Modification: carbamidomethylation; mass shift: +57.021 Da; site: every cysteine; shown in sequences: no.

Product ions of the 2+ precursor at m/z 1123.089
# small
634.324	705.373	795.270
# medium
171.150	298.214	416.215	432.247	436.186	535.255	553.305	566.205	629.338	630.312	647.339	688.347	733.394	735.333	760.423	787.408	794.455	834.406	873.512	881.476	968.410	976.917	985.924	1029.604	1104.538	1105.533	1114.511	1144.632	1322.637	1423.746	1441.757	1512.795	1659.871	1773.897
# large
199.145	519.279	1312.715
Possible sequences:
1) VVVSSNFAEPADGVLLQSPSTK: 0.99
PTMs: none | Molecular formula: C99H161N25O34 | Theoretical neutral mass: 2244.1638 Da | Matched intensity: 75% | Cleavages seen: 14 of 21 | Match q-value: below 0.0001 | Protein's organism: Bombyx mori | Observed mass: 2244.163 Da
Peaks accounted for:
  432.247 y4
  519.279 y5
  647.339 y6
  760.423 y7
  873.512 y8
  1029.604 y10
  1144.632 y11
  1312.715 y13
  1441.757 y14
  1512.795 y15
  1659.871 y16
  1773.897 y17
  199.145 b2
  298.214 b3
  733.394 b7
  630.312 y6-NH3
  1423.746 y14-H2O
  787.408 b8-NH3
  171.150 a2
  436.186 internal SSNF

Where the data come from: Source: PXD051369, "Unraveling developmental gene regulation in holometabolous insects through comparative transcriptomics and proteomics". Biological source: Bombyx mori. Recorded for this sample: material: whole animal; time: pupa, day 3 post-pupation; stage: pupa. The proteins were cleaved with trypsin. Spectra were acquired by HCD fragmentation; the instrument was Orbitrap Exploris 480.